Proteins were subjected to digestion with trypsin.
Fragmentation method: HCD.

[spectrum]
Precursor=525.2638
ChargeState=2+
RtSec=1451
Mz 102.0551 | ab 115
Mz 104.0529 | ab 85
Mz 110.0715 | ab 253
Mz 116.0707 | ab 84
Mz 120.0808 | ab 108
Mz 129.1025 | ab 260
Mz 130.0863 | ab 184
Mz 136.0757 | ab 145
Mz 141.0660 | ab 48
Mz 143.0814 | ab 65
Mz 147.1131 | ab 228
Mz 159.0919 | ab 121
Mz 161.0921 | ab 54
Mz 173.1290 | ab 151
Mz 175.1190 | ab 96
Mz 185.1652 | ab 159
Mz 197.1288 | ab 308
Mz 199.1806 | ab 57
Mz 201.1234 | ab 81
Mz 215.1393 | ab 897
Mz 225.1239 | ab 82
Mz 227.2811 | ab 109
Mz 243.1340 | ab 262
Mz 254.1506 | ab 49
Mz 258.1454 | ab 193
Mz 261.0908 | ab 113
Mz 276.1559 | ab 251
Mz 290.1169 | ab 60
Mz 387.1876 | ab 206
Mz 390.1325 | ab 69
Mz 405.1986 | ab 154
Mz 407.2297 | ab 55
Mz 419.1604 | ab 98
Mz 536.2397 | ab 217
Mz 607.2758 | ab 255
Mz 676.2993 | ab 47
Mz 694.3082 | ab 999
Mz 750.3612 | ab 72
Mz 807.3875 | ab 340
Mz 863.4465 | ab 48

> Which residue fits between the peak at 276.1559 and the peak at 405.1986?
The gap amounts to 129.0427; the matching residue is glutamate (E) at residue mass 129.0426.

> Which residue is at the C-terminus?
Lysine, written K.

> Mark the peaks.
147.1131  y1 +K
276.1559  y2 +E
405.1986  y3 +E
536.2397  y4 +M
607.2758  y5 +A
694.3082  y6 +S
807.3875  y7 +I
243.1340  b2 +EL
129.1025  y1-H2O
130.0863  y1-NH3
258.1454  y2-H2O
387.1876  y3-H2O
676.2993  y6-H2O
225.1239  b2-H2O
102.0551  a1
215.1393  a2
173.1290  int. IS-CO
201.1234  int. IS
261.0908  int. ME
290.1169  int. SAM
390.1325  int. MEE
419.1604  int. SAME
104.0529  immonium M

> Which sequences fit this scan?
ELISAMEEK (prob. 99%)

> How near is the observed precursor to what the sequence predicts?
Referenced to the computed m/z of 525.2628, the error is +1.9 ppm.

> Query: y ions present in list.
y1, y2, y3, y4, y5, y6 and y7.

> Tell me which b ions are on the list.
b2.

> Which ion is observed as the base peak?
Peak m/z 694.3082 -> y6: the last 6 residues (SAMEEK), charge 1+.